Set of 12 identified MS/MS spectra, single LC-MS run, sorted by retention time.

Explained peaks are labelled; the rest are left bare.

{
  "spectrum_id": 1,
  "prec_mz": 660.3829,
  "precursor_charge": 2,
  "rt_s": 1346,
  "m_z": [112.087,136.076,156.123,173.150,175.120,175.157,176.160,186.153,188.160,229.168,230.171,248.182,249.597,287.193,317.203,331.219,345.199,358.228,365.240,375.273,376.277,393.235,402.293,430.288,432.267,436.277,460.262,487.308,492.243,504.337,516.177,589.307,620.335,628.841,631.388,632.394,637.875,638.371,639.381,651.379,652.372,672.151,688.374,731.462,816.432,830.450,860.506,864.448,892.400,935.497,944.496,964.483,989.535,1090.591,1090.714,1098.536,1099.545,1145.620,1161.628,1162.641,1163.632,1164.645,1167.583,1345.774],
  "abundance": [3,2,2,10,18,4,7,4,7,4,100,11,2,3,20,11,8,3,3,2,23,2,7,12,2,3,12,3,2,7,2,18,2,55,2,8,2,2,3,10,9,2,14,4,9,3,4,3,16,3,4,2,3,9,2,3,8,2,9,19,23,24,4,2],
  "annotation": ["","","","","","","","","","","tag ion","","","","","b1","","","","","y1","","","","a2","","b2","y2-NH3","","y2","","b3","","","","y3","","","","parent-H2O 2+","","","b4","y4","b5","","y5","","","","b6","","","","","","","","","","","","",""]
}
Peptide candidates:
* (+229.16)-TEEVQQK(+229.16): almost certain, 99%
Modified residues: a TMT 6/10/11-plex tag on the N-terminus and a TMT 6/10/11-plex tag on K7 | Formula: C51[13C]8H100N12[15N]2O19 | Calculated mass: 1318.7498 Da | From protein: Sad1 and UNC84 domain containing 1b (sun1b, A0A669CRV6) | Position in protein: 722-728

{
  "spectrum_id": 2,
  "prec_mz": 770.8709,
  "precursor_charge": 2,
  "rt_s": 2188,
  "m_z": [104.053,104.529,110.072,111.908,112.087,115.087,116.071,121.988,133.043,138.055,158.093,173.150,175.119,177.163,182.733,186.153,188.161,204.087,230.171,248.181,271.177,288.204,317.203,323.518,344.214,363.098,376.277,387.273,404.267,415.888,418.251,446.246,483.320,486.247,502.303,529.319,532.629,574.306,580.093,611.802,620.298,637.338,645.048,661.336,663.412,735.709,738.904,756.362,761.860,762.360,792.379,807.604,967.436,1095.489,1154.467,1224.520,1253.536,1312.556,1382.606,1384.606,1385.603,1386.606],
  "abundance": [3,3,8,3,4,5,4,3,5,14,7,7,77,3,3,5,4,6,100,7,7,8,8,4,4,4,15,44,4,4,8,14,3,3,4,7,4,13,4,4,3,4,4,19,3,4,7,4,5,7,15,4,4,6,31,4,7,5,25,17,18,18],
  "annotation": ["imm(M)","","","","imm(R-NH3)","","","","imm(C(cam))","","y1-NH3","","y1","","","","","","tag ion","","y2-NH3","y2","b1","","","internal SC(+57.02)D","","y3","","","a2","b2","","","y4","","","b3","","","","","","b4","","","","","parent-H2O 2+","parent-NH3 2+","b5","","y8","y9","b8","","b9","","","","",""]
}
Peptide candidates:
* (+229.16)-SEQSMSC(+57.02)DVIR: almost certain, 99%
Modified residues: a TMT 6/10/11-plex tag on the N-terminus and carbamidomethylation on C7 | Formula: C58[13C]4H106N17[15N]O23S2 | Calculated mass: 1539.7224 Da | From protein: Plectin (pleca, A0A669DQE3) | Position in protein: 4103-4113

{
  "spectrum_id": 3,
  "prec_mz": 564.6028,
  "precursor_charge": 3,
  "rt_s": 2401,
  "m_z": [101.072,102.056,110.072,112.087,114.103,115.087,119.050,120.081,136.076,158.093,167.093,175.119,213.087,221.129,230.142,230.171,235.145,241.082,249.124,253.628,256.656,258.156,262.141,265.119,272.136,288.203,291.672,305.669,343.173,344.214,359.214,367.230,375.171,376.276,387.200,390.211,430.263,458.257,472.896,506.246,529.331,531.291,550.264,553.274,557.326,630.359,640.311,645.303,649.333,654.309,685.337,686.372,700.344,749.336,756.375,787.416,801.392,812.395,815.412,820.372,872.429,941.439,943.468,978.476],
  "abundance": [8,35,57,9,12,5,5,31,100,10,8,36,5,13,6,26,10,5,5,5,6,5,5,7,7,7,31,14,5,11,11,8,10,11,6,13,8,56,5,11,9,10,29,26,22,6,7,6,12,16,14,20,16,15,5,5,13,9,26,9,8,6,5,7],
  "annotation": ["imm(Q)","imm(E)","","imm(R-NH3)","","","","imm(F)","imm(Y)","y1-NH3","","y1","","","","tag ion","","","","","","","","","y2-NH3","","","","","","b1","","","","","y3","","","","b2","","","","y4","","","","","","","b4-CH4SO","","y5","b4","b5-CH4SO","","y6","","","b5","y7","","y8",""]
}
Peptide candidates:
* (+229.16)-EM(+15.99)QDAATFYTNR: almost certain, 99%
Modified residues: a TMT 6/10/11-plex tag on the N-terminus and oxidation on M2 | Formula: C69[13C]4H111N18[15N]O25S | Calculated mass: 1690.7824 Da | From protein: Adenylyl cyclase-associated protein (CAP1, I3K7S3) | Position in protein: 152-163

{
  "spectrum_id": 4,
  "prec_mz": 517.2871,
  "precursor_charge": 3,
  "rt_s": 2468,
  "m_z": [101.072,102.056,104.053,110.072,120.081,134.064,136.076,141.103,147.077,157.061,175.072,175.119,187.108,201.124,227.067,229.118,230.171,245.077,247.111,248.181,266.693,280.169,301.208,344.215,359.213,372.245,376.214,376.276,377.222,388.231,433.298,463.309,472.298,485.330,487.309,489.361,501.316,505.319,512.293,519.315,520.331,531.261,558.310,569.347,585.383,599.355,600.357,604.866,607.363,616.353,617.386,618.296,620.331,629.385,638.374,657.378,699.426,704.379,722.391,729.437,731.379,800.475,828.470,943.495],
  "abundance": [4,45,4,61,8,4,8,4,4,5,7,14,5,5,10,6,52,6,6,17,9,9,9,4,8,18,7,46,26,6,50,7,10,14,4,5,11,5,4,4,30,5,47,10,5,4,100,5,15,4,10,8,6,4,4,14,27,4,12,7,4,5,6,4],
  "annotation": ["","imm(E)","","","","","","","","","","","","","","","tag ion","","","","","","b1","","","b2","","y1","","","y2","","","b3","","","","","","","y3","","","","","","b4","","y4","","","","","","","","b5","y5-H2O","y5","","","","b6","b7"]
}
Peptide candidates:
* (+229.16)-AAIDVEDSSGK(+229.16): almost certain, 99%
Modified residues: a TMT 6/10/11-plex tag on the N-terminus and a TMT 6/10/11-plex tag on K11 | Formula: C60[13C]8H114N14[15N]2O24 | Calculated mass: 1548.8401 Da | From protein: AHNAK nucleoprotein (AHNAK, A0A669F3B5) | Position in protein: 742-752
Probably mixed in: (+229.16)-ELLSGANHINVR, charge 3, m/z 517.97; its peaks: y1 175.119, y3 388.231, b2 472.298, y4 501.316, b3 585.383, y5 638.374, b5 729.437, b6 800.475

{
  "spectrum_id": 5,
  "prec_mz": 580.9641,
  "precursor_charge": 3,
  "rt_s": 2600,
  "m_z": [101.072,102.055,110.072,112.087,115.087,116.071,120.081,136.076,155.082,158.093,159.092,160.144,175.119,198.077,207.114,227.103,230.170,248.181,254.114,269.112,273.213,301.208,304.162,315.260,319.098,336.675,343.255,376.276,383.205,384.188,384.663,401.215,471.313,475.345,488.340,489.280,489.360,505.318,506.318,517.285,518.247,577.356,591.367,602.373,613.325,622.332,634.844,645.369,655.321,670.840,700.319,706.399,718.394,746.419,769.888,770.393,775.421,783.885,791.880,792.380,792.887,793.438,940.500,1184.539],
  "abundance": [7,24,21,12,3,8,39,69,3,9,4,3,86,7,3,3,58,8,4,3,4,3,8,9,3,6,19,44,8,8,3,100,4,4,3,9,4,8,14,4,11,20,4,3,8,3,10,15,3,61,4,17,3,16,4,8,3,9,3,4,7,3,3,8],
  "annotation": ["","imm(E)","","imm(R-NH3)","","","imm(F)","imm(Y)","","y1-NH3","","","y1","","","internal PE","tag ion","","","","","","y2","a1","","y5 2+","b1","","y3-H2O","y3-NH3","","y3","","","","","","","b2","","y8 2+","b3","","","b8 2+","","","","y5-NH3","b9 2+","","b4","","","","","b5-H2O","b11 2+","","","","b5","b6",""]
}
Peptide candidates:
* (+229.16)-IYAESFERDPER: almost certain, 99%
Modified residues: a TMT 6/10/11-plex tag on the N-terminus | Formula: C74[13C]4H118N19[15N]O25 | Calculated mass: 1739.8682 Da | From protein: Phosphoglucomutase 5 (PGM5, I3KD25) | Position in protein: 518-529

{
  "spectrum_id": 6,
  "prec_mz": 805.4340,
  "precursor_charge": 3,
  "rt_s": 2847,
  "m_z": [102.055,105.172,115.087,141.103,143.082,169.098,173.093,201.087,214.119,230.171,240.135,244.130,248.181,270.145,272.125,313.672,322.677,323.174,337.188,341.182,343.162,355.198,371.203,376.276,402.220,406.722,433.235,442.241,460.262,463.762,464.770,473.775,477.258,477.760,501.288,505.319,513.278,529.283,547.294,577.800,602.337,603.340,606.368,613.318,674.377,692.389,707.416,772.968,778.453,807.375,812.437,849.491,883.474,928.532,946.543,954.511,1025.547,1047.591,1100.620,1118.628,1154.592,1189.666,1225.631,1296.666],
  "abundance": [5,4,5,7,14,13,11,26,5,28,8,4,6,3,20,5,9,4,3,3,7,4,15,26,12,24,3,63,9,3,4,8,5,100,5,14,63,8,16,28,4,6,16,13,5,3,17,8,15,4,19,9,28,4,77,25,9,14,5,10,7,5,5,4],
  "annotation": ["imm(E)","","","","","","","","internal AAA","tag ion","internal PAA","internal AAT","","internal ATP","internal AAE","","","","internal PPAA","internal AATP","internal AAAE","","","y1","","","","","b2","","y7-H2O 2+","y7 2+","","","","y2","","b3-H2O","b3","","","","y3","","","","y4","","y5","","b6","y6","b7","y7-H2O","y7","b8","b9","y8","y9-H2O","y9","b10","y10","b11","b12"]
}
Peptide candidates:
* (+229.16)-TESPPAAAAEAAATPAATTEK(+229.16): almost certain, 99%
Modified residues: a TMT 6/10/11-plex tag on the N-terminus and a TMT 6/10/11-plex tag on K21 | Formula: C98[13C]8H174N24[15N]2O37 | Calculated mass: 2413.2742 Da | From protein: Vesicle amine transport 1 (VAT1, I3IX29) | Position in protein: 33-53

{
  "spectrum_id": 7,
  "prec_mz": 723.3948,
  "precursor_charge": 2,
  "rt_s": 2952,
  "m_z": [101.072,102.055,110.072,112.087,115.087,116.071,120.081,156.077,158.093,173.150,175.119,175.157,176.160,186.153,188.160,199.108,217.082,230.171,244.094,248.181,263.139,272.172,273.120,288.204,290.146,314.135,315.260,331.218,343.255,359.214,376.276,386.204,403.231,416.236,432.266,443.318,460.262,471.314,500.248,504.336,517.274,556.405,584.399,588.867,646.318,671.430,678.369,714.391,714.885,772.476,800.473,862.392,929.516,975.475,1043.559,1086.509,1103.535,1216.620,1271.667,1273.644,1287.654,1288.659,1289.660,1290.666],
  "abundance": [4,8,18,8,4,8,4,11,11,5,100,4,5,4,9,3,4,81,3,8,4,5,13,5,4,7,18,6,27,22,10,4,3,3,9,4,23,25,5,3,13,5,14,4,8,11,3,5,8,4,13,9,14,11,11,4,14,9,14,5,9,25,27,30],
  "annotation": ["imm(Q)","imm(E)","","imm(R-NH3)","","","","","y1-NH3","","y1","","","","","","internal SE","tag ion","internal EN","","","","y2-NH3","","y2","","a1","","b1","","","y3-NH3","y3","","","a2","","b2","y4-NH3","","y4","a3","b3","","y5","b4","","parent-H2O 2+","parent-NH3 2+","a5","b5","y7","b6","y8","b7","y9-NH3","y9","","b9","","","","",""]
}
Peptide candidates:
* (+229.16)-LQLSEENLDR: almost certain, 99%
Modified residues: a TMT 6/10/11-plex tag on the N-terminus | Formula: C58[13C]4H105N16[15N]O22 | Calculated mass: 1444.7725 Da | From protein: Uncharacterized protein (LOC100708478, A0A669C855) | Position in protein: 57-66

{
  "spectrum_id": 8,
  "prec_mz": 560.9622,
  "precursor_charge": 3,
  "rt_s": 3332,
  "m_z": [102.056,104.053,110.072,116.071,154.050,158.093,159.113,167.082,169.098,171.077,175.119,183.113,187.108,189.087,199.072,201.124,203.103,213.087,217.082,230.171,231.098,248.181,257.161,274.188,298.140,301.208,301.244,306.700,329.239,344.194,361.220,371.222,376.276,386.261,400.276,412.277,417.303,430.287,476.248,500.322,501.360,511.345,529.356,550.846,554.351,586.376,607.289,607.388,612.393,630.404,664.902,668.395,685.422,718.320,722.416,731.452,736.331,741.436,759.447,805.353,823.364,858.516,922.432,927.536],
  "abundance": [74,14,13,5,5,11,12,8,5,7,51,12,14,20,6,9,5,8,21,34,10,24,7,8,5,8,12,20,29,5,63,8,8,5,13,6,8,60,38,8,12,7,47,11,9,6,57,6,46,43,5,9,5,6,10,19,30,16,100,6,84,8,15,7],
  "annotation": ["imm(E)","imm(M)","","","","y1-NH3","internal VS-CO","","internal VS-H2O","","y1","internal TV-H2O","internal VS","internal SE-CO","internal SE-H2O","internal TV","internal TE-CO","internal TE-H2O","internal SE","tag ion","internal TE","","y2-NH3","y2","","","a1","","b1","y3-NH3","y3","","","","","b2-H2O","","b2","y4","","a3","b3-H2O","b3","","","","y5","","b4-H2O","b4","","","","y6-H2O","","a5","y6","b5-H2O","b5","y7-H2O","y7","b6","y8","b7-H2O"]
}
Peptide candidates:
* (+229.16)-VTVTEVSEMDSVR: almost certain, 99%
Modified residues: a TMT 6/10/11-plex tag on the N-terminus | Formula: C67[13C]4H122N17[15N]O26S | Calculated mass: 1679.8603 Da | From protein: Epiplakin 1 (EPPK1, A0A669EMH9)

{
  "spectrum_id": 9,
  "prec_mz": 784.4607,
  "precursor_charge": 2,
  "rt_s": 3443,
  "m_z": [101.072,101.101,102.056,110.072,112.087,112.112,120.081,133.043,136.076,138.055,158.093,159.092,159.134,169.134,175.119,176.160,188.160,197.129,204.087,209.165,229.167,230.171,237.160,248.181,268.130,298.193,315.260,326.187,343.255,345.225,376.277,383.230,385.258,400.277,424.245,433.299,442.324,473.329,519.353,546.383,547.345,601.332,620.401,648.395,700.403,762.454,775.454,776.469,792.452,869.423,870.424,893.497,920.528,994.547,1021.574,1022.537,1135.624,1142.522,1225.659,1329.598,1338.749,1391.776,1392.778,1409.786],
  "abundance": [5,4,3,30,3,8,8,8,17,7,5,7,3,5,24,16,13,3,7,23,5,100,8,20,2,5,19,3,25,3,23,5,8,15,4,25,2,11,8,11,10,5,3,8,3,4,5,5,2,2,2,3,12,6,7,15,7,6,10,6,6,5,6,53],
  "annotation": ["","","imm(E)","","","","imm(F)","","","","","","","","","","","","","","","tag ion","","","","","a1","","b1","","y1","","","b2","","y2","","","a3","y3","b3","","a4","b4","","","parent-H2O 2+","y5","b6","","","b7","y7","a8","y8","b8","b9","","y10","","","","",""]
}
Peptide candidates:
* (+229.16)-LGFTGSTEIGK(+229.16): almost certain, 99%
Modified residues: a TMT 6/10/11-plex tag on the N-terminus and a TMT 6/10/11-plex tag on K11 | Formula: C65[13C]8H120N14[15N]2O21 | Calculated mass: 1566.9023 Da | From protein: 10-formyltetrahydrofolate dehydrogenase (ALDH1L1, A0A669DGZ1) | Position in protein: 691-701

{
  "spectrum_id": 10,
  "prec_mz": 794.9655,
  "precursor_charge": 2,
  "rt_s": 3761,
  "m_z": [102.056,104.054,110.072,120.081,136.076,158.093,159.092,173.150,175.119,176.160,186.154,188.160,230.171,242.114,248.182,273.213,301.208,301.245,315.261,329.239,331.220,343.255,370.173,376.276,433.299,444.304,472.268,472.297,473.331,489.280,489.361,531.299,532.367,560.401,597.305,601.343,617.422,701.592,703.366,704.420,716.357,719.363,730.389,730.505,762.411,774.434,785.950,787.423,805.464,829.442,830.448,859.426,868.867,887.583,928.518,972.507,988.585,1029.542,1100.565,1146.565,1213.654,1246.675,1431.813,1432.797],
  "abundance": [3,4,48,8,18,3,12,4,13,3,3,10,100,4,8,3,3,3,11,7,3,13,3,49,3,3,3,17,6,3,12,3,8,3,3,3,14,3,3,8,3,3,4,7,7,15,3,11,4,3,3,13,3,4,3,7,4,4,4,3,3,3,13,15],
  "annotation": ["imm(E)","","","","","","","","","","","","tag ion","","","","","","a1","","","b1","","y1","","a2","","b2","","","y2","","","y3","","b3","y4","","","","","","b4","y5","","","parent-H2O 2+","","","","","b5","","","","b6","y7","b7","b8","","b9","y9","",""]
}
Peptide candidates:
* (+229.16)-LEEEELGALK(+229.16): almost certain, 99%
Modified residues: a TMT 6/10/11-plex tag on the N-terminus and a TMT 6/10/11-plex tag on K10 | Formula: C65[13C]8H123N13[15N]2O23 | Calculated mass: 1587.9125 Da | From protein: tRNA (uracil(54)-C(5))-methyltransferase (TRMT2A, A0A669EUF0) | Position in protein: 328-337

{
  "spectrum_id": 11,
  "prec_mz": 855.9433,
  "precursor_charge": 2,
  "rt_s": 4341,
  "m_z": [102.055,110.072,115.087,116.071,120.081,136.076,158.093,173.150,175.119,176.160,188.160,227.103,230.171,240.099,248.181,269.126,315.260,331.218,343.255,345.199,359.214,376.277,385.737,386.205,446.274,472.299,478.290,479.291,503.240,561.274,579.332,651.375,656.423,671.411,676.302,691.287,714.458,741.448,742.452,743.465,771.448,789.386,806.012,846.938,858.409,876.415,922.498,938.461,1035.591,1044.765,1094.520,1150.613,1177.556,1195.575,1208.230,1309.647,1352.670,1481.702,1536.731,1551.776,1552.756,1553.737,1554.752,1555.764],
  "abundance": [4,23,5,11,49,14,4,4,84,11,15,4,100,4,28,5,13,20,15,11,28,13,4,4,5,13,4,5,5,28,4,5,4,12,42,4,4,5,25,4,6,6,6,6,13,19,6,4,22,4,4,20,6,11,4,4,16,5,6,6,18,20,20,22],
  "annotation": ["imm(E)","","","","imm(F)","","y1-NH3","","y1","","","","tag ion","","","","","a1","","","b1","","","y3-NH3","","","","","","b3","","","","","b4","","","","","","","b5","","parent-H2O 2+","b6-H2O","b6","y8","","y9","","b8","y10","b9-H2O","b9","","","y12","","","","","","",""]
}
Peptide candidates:
* (+229.16)-ESDDISFATLVER: almost certain, 99%
Modified residues: a TMT 6/10/11-plex tag on the N-terminus | Formula: C71[13C]4H120N17[15N]O27 | Calculated mass: 1709.8675 Da | From protein: glutamine--fructose-6-phosphate transaminase (isomerizing) (GFPT1, I3K0Q8) | Position in protein: 164-176

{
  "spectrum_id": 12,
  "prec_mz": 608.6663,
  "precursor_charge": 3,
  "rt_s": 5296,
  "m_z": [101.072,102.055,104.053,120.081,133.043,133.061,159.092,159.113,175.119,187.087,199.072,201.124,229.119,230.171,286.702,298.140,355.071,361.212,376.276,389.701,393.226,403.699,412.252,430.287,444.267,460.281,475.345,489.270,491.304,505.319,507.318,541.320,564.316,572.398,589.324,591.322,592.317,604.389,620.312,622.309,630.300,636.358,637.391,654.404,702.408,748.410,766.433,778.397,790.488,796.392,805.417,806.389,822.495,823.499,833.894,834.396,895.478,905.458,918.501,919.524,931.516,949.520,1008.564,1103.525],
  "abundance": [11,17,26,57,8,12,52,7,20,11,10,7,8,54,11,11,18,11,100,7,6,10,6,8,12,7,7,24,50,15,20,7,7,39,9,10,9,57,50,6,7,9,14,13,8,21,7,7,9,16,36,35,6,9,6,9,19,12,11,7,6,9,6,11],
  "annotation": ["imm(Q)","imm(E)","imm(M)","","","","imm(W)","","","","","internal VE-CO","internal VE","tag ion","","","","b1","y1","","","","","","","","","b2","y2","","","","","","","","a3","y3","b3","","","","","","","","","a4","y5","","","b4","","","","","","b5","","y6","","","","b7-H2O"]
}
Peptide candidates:
* (+229.16)-MQMWVESVLDK(+229.16): almost certain, 99%
Modified residues: a TMT 6/10/11-plex tag on the N-terminus and a TMT 6/10/11-plex tag on K11 | Formula: C76[13C]8H136N16[15N]2O22S2 | Calculated mass: 1822.9727 Da | From protein: Prenylcysteine oxidase 1 (PCYOX1, I3J6N4) | Position in protein: 155-165

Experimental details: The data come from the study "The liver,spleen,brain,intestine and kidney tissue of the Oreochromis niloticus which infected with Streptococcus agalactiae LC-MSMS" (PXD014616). Sample source (organism): Oreochromis niloticus niloticus. Nile tilapia were infected with a virulent Streptococcus agalactiae strain (HN016) or its attenuated passage-derived strain (YM001), alongside uninfected controls, to study how the pathogen causes acute meningitis. Host tissues were analysed by TMT-labelled quantitative proteomics with high-pH peptide fractionation. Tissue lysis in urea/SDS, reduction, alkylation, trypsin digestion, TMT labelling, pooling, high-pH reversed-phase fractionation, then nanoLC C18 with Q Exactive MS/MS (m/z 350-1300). Sample details: fraction: 5. The protease used was trypsin. Instrument: Q Exactive, HCD.